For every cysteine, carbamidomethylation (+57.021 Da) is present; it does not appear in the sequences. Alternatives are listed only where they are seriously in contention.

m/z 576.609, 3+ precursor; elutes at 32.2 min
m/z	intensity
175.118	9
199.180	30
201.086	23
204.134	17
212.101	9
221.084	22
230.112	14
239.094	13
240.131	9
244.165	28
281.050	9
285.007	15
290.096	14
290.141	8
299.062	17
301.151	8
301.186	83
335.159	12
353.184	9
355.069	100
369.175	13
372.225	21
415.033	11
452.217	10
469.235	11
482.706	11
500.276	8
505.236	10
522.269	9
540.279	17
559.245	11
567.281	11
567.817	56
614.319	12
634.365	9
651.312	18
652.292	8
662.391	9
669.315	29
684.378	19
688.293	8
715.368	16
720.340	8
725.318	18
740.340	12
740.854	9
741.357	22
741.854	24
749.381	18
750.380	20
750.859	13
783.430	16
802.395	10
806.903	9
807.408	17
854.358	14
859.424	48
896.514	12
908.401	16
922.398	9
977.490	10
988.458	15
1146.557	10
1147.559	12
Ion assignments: 204.134 y2 +GK, 301.186 y3 +P, 372.225 y4 +A, 500.276 y5 +Q, 614.319 y6 +N, 715.368 y7 +T, 802.395 y8 +S, 859.424 y9 +G, 988.458 y10 +E, 230.112 b2 +QT, 301.151 b3 +A, 469.235 b5 +PA, 540.279 b6 +A, 669.315 b7 +E, 740.340 b8 +A, 740.854 y16-H2O^2, 741.357 y16-NH3^2, 212.101 b2-H2O, 452.217 b5-NH3, 522.269 b6-H2O, 651.312 b7-H2O, 652.292 b7-NH3, 908.401 b10-H2O, 240.131 APA internal, 369.175 PAAE internal, 741.854 y16-NH3^2 M+1
Match: QTAPAAEAEGSTNQAPGK (confidence 99%)
PTMs: none
Molecular formula: C70H114N22O29
Calculated mass: 1726.8122 Da
Intensity explained: 42%
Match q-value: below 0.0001
Protein match: Alpha-taxilin (Txlna, G3H949)
Protein positions: 36-53
Species: Cricetulus griseus
Precursor neutral mass: 1726.805 Da

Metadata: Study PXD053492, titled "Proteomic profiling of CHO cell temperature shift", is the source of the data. In terms of species, the sample is from Cricetulus griseus. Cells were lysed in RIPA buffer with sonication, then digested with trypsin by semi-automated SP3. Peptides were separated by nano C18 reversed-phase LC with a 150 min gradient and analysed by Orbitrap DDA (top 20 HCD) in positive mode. Conditions of this sample: strain: CHO-K1 (monoclonal antibody producing); material: cells; medium: SFM-II; treatment: temperature shift to 31 °C. Digestion protease: trypsin. The instrument in this experiment was Orbitrap Eclipse; ions were fragmented by HCD.